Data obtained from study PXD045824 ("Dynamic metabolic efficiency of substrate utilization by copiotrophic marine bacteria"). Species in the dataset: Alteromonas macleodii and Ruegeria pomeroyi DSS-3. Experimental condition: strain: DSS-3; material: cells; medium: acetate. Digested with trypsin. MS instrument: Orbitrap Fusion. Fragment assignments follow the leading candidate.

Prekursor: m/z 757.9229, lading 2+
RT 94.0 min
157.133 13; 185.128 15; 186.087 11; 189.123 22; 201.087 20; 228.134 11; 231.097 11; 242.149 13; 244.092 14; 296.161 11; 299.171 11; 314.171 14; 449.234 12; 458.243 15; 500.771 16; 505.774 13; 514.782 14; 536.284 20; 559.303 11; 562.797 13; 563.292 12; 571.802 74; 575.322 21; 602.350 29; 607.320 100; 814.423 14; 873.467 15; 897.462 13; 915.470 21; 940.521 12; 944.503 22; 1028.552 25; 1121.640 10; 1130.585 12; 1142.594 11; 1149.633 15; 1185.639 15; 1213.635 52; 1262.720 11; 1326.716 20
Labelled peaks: b12++ at 607.320, b11++ at 571.802, b12 at 1213.635, b10 at 1028.552, y2 at 189.123, b9 at 915.470, b13 at 1326.716, internal-AI at 185.128, a12 at 1185.639, b9++ at 458.243, b12-CH4SO at 1149.633, b10++ at 514.782, b8 at 814.423, internal-AI-CO at 157.133, b10-H2O++ at 505.774, b11-H2O++ at 562.797, b9-H2O at 897.462, b11-NH3++ at 563.292, b9-H2O++ at 449.234, b13-CH4SO at 1262.720, b11 at 1142.594, internal-LN at 228.134, internal-LNA at 299.171, b5 at 559.303, internal-NA at 186.087
Best match: AAIM[Oxidation]RPSATLNAIIG - 0.99
Chemical formula: C65H115N19O20S | Mass error: +1.7 ppm | Explained intensity: 69% | Cleavages seen: 7 of 14 | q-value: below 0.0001 | Species: Ruegeria pomeroyi | Neutral mass: 1513.831 Da | Order not fixed by the main ion series: A1-R5, P6-A8, I14-G15
Likely interfering peptide: EALAWAEAAPASLSK, charge 2, m/z 757.89; its peaks: b2 at 201.087, b3 at 314.171, y6 at 602.350, y9 at 873.467, y10 at 944.503, y11 at 1130.585